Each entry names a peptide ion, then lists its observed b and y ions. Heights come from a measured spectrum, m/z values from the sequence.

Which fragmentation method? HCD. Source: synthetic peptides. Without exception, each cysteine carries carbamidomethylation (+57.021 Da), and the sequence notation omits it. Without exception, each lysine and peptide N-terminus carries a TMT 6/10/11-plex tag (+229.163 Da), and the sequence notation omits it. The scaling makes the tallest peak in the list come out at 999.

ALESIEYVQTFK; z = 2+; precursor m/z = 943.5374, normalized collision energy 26
301.207  589 (b1)
376.276  819 (y1)
414.291  569 (b2)
523.344  529 (y2)
543.334  999 (b3)
624.392  609 (y3)
630.366  430 (b4)
743.450  589 (b5)
752.450  769 (y4)
793.437  20 (y11 2+)
851.519  440 (y5)
872.493  769 (b6)
1014.582  500 (y6)
1035.556  400 (b7)
1134.624  410 (b8)
1143.625  430 (y7)
1256.709  130 (y8)
1262.683  210 (b9)
1343.741  350 (y9)
1363.731  120 (b10)
1472.783  190 (y10)
1585.867  140 (y11)

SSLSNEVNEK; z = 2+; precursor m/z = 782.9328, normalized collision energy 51
317.202  849 (b1)
376.276  190 (y1)
404.234  999 (b2)
505.318  80 (y2)
517.318  380 (b3)
604.350  360 (b4)
619.361  70 (y3)
718.393  330 (b5)
847.436  140 (b6)

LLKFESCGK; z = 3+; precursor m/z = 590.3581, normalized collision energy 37
297.168  20 (y3 2+)
343.254  799 (b1)
376.276  170 (y1)
407.302  490 (b3 2+)
433.297  440 (y2)
456.338  390 (b2)
480.836  250 (b4 2+)
545.357  819 (b5 2+)
588.873  170 (b6 2+)
593.328  360 (y3)
657.368  470 (y7 2+)
668.889  140 (b7 2+)
680.360  999 (y4)
697.399  90 (b8 2+)
713.910  879 (y8 2+)
809.402  440 (y5)
813.596  90 (b3)
956.471  609 (y6)
960.665  40 (b4)
1089.707  90 (b5)
1176.739  30 (b6)
1426.813  30 (y8)

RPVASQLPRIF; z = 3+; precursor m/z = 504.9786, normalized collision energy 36
166.086  170 (y1)
193.639  100 (b1 2+)
266.666  50 (y4 2+)
279.170  50 (y2)
291.700  50 (b3 2+)
327.218  50 (b4 2+)
370.734  80 (b5 2+)
386.271  90 (b1)
434.764  769 (b6 2+)
435.271  320 (y3)
491.306  749 (b7 2+)
532.324  999 (y4)
539.832  90 (b8 2+)
564.332  30 (y10 2+)
645.408  400 (y5)
740.462  80 (b5)
773.467  220 (y6)
860.499  370 (y7)
868.520  240 (b6)
931.536  270 (y8)
981.604  130 (b7)
1030.604  30 (y9)
1127.657  200 (y10)

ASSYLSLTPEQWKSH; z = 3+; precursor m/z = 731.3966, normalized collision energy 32
156.077  999 (y1)
243.109  180 (y2)
300.687  30 (y3 2+)
301.207  120 (b1)
388.239  40 (b2)
393.727  70 (y4 2+)
457.756  100 (y5 2+)
475.271  80 (b3)
522.277  50 (y6 2+)
570.804  949 (y7 2+)
600.367  300 (y3)
621.327  180 (y8 2+)
638.335  430 (b4)
721.385  50 (y10 2+)
751.419  420 (b5)
786.446  310 (y4)
838.451  589 (b6)
914.505  110 (y5)
951.535  340 (b7)
975.540  140 (b13 2+)
1019.057  150 (b14 2+)
1043.547  110 (y6)
1052.583  500 (b8)
1140.600  789 (y7)
1241.648  70 (y8)

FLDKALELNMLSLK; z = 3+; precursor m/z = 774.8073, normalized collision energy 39
376.276  679 (y1)
377.239  250 (b1)
481.807  200 (b4 2+)
489.360  320 (y2)
490.323  80 (b2)
517.326  430 (b5 2+)
573.868  430 (b6 2+)
576.392  789 (y3)
605.350  460 (b3)
638.389  979 (b7 2+)
689.476  390 (y4)
694.931  390 (b8 2+)
751.953  999 (b9 2+)
817.473  320 (b10 2+)
820.516  170 (y5)
859.536  210 (y11 2+)
874.015  130 (b11 2+)
917.050  40 (y12 2+)
917.531  130 (b12 2+)
934.559  170 (y6)
962.608  20 (b4)
973.592  70 (y13 2+)
1033.645  30 (b5)
1047.643  180 (y7)
1146.729  20 (b6)
1176.686  60 (y8)
1275.771  30 (b7)
1289.770  20 (y9)
1360.807  20 (y10)

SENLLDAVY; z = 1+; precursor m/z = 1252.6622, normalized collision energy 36
317.202  120 (b1)
446.245  210 (b2)
560.288  619 (b3)
673.372  400 (b4)
786.456  160 (b5)
901.483  999 (b6)
972.520  240 (b7)
1071.588  30 (b8)

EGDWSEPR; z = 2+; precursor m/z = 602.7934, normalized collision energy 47
175.119  589 (y1)
272.172  999 (y2)
359.213  130 (b1)
416.234  60 (b2)
488.246  20 (y4)
531.261  430 (b3)
674.326  110 (y5)
717.341  60 (b4)
804.373  50 (b5)
846.374  20 (y7)
933.415  10 (b6)

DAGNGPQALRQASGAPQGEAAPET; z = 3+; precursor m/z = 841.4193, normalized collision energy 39
120.066  30 (y1)
249.108  80 (y2)
345.197  440 (b1)
346.161  749 (y3)
416.234  110 (b2)
417.198  60 (y4)
473.256  60 (b3)
587.299  180 (b4)
605.331  100 (b10 2+)
644.320  130 (b5)
669.360  60 (b11 2+)
704.878  70 (b12 2+)
748.394  130 (b13 2+)
776.905  679 (b14 2+)
812.424  999 (b15 2+)
860.950  40 (b16 2+)
869.431  140 (b7)
899.411  30 (y9)
924.979  210 (b17 2+)
940.469  100 (b8)
953.490  210 (b18 2+)
1018.011  639 (b19 2+)
1053.530  270 (b20 2+)
1089.048  70 (b21 2+)
1089.530  40 (y23 2+)
1408.749  30 (b12)
1552.803  30 (b14)
1623.840  50 (b15)